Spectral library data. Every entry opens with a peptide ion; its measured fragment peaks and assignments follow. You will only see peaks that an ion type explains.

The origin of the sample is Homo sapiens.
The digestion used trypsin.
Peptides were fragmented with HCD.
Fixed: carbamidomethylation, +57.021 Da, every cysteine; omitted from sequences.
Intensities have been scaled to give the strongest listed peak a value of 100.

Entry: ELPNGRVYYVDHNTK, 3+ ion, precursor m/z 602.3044
911.483:7% "b8-H2O"
876.425:12% "y7"
781.893:44% "y13 2+"
773.383:8% "y13-NH3 2+"
772.883:5% "y13-H2O 2+"
748.419:5% "b7-H2O"
733.364:9% "y12 2+"
713.362:14% "y6"
687.359:5% "int(PNGRVY)"
676.343:4% "y11 2+"
649.348:4% "b6-H2O"
614.293:21% "y5"
521.599:5% "y13 3+"
499.265:26% "y4"
481.257:4% "y4-H2O"
362.205:14% "y3"
253.095:4% "int(DH)"
252.110:6% "int(HN)"
248.162:5% "y2"
243.135:12% "b2"
225.124:9% "b2-H2O"
215.140:100% "a2"
212.104:5% "int(PN)"
136.077:18% "imm(Y)"
129.103:4% "y1-H2O"
110.072:8% "imm(H)"
Reliability: 0.99